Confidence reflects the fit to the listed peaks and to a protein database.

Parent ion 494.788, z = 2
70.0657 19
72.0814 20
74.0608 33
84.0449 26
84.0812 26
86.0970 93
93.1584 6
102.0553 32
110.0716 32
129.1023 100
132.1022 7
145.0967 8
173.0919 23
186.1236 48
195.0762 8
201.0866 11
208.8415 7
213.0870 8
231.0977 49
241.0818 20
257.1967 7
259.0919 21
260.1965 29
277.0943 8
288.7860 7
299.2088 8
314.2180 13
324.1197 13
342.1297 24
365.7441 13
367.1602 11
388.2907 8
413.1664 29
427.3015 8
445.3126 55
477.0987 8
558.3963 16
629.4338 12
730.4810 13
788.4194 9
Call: EETAIGKKI
Reliability: confident
Next best: none in contention
Modifications: none; Formula: C43H77N11O15; Calculated monoisotopic mass: 987.5601 Da; Cleavages seen: 7 of 8; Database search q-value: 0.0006; From protein: Splicing factor 3A subunit 1 (SF3A1, Q15459); Protein positions: 480-488; Organism: Homo sapiens; Neutral mass: 987.561 Da
Identified fragments: 74.06 immonium T; 84.04 immonium E-H2O; 84.08 immonium K-NH3; 86.10 immonium L/I; 102.06 a1; 132.10 y1; 145.10 internal-TA-CO; 173.09 internal-TA; 186.12 internal-GK; 231.10 a2; 241.08 b2-H2O; 257.20 internal-KK; 259.09 b2; 260.20 y2; 299.21 internal-IGK; 314.22 internal-GKK; 342.13 b3-H2O; 365.74 y7 2+; 388.29 y3; 413.17 b4-H2O; 427.30 y4-H2O; 445.31 y4; 558.40 y5; 629.43 y6; 730.48 y7

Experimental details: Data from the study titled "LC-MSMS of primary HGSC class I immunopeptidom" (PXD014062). Species: Homo sapiens. Conditions of this sample: material: ovarian tumor tissue; clinical group: high-grade serous ovarian carcinoma; extract: MHC class I immunoprecipitated peptides (W6/32). Was there a digestion step? No, the peptides were measured without protease treatment. These spectra were measured on Q Exactive HF.